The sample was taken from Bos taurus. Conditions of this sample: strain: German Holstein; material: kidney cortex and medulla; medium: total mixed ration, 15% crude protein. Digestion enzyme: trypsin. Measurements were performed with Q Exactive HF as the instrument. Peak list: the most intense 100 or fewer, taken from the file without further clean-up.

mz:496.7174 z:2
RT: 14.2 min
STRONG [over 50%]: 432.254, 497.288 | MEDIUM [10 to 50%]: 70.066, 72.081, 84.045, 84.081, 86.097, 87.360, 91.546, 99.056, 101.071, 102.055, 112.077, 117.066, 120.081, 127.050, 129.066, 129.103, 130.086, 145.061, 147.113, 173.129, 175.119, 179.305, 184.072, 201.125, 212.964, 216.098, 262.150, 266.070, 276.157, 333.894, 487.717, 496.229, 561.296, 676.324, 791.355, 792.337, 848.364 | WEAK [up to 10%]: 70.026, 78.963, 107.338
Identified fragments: y_1 +R (175.12); y_2 +S (262.15); y_4 +GI (432.25); y_5 +E (561.30); y_6 +D (676.32); y_7 +D (791.36); y_8 +G (848.36); b_2 +GS (145.06); b_2-H2O (127.05); b_3-H2O (184.07); a_2 (117.07); parent-H2O^2+ (487.72); Imm-E-H2O (84.05); Imm-L/I (86.10); Imm-E (102.06)
Plausible peptides:
- GSGDDEGISR (prob. 99%)
Modifications: none
Calculated mass: 991.4207 Da
Precursor mass error: -0.4 ppm
Cleavages seen: 7 of 9
From protein: mRNA cap guanine-N(7) methyltransferase (RNMT, A6H761)
Location: 95-104
Order not shown by the fragments: G1-S2, G7-I8